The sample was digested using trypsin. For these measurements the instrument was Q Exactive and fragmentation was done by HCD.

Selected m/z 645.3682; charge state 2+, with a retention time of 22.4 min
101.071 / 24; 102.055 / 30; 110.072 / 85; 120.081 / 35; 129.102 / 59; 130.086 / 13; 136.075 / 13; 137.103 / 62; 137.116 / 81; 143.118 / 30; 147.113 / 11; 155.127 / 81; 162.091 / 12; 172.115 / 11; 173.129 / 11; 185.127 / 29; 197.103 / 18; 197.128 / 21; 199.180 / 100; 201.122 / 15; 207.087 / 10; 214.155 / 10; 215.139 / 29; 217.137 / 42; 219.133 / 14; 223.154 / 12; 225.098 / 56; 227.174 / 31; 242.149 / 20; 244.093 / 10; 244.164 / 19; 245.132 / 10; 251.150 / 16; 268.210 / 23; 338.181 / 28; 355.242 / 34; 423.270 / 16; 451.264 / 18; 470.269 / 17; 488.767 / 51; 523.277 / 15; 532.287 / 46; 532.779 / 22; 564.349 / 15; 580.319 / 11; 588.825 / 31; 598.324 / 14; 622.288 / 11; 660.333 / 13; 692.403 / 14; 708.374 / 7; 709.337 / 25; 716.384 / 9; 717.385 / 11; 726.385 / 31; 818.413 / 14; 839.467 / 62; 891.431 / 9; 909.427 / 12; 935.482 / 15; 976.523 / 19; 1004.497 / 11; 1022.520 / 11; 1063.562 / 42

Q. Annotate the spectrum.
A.
155.127 → y1+
268.210 → y2+
355.242 → y3+
470.269 → y4+
598.324 → y5+
726.385 → y6+
839.467 → y7+
976.523 → y8+
488.767 → y8++
1063.562 → y9+
532.287 → y9++
588.825 → y10++
227.174 → b2+
451.264 → b4+
564.349 → b5+
692.403 → b6+
935.482 → b8+
1022.520 → b9+
137.116 → y1-H2O+
580.319 → y5-H2O+
708.374 → y6-H2O+
523.277 → y9-H2O++
199.180 → a2+
423.270 → a4+
173.129 → internal LS-CO
197.103 → internal SH-CO
201.122 → internal LS
207.087 → internal SH-H2O
214.155 → internal LQ-CO
223.154 → internal HL-CO
225.098 → internal SH
242.149 → internal LQ
244.093 → internal QD
251.150 → internal HL
338.181 → internal LSH
101.071 → immonium Q
110.072 → immonium H

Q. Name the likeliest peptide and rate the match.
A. ILSHLQQDSLK[Label:13C(6)15N(2)] - 99%

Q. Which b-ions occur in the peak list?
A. b2, b4, b5, b6, b8 and b9.

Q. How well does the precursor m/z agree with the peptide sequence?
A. A theoretical m/z of 645.3688 puts the error at -0.9 ppm.

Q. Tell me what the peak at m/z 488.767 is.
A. m/z 488.767 is due to y8++, that is, the last 8 residues (HLQQDSLK), charge 2+.

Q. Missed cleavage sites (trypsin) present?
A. There are none.